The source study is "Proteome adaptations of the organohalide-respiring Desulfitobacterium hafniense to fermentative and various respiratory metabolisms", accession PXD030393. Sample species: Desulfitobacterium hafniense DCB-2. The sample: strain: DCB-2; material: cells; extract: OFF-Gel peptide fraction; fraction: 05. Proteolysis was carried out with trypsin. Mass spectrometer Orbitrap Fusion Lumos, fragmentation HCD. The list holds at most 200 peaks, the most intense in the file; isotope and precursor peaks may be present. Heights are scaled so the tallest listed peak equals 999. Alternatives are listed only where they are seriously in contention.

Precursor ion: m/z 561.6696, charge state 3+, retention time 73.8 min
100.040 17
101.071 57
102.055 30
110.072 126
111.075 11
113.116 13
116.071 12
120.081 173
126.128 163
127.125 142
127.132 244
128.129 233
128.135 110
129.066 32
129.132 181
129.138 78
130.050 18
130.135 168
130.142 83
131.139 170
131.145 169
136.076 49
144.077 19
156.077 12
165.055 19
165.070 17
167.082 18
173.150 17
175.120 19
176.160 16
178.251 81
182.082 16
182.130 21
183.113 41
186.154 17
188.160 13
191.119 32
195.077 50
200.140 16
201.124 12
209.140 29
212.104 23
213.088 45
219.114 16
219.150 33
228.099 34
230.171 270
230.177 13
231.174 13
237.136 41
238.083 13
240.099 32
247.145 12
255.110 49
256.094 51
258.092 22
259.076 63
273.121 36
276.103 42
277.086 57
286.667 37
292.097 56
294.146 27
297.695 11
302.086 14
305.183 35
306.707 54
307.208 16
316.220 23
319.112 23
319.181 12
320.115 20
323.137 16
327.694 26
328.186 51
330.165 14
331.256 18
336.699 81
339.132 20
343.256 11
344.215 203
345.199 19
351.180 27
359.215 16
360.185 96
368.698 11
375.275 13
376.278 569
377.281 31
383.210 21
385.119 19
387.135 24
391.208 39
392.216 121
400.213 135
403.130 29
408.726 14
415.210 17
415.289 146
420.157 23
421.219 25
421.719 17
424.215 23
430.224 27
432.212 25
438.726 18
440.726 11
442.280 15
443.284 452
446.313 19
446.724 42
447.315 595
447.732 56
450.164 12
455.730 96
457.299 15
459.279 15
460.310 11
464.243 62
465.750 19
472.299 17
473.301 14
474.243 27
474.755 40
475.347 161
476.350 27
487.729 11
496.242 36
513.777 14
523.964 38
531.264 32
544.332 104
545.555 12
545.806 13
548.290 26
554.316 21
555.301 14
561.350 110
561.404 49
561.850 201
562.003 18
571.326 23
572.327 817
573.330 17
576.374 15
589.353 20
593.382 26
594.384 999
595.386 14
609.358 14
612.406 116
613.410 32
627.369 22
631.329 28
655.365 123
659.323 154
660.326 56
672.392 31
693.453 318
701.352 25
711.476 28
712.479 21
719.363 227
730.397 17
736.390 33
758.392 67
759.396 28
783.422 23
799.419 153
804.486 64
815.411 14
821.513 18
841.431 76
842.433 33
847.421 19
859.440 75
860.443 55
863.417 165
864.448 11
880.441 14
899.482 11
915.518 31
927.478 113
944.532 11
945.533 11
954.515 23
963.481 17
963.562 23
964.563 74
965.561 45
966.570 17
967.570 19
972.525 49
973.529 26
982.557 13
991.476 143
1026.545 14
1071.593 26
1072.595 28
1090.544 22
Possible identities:
1) [TMT6plex]-DEGQVTLVHVK[TMT6plex] (99%)
Modified residues: a TMT 6/10/11-plex tag on the N-terminus and a TMT 6/10/11-plex tag on K11
Error: +6.0 ppm
Explained intensity: 32%
Cleavages seen: 10 of 10
Source protein: ABC transporter related (Dhaf_2246, B8FSR6)
Residues: 365-375
Species: Desulfitobacterium hafniense
Measured neutral mass: 1681.987 Da
Order taken from the database: none
What each peak is:
* 376.28 = y1
* 475.35 = y2
* 612.41 = y3
* 306.71 = y3^2
* 711.48 = y4
* 345.20 = b1
* 474.24 = b2
* 531.26 = b3
* 659.32 = b4
* 758.39 = b5
* 859.44 = b6
* 972.53 = b7
* 1071.59 = b8
* 841.43 = b6-H2O
* 954.52 = b7-H2O
* 631.33 = a4
* 730.40 = a5
* 944.53 = a7
* 101.07 = imm. Q
* 102.06 = imm. E
* 110.07 = imm. H
* 230.17 = tag ion
* 126.13 = reporter ion
* 127.13 = reporter ion
* 127.13 = reporter ion
* 128.13 = reporter ion
* 128.14 = reporter ion
* 129.13 = reporter ion
* 129.14 = reporter ion
* 130.14 = reporter ion
* 130.14 = reporter ion
* 131.14 = reporter ion
* 131.15 = reporter ion
* 111.08 = imm. H 13C
* 231.17 = tag ion 13C
* 307.21 = y3^2 13C
* 377.28 = y1 13C
* 476.35 = y2 13C
* 613.41 = y3 13C
* 660.33 = b4 13C
* 712.48 = y4 13C
* 759.40 = b5 13C
* 842.43 = b6-H2O 13C
* 860.44 = b6 13C
* 945.53 = a7 13C
* 973.53 = b7 13C
* 1072.60 = b8 13C